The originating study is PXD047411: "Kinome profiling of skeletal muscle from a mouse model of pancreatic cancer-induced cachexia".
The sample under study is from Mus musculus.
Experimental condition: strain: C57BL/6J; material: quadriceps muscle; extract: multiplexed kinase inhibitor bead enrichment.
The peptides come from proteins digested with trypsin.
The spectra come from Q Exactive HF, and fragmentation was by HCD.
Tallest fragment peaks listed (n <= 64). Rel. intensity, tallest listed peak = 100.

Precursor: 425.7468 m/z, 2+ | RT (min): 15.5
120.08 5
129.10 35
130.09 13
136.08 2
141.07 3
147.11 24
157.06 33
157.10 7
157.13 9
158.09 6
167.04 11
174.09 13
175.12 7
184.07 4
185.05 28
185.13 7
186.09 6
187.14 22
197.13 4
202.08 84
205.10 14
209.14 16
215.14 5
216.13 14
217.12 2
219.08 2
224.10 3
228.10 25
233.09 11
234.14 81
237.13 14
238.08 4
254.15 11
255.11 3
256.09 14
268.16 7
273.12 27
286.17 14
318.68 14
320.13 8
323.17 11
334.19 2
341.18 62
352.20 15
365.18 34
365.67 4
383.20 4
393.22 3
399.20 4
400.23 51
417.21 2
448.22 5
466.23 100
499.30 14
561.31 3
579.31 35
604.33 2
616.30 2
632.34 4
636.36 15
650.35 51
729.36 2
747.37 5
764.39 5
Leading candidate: TIHVPAGR (confidence 95%)
Modified residues: none
Molecular formula: C37H63N13O10
Precursor error: -3.6 ppm
Bonds covered: 4 of 7
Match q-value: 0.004
From protein: Titin (Ttn, A2ASS6)
Species: Mus musculus
Observed mass: 849.479 Da
Residues the ladder does not order: T1-I2, P5-G7
Peak identities:
y4: 400.23
a2: 187.14
b3: 352.20
y6: 636.36
y6++: 318.68
y5: 499.30
y1: 175.12
y1-NH3: 158.09
b2: 215.14
b2-H2O: 197.13
y4-NH3: 383.20
b3-H2O: 334.19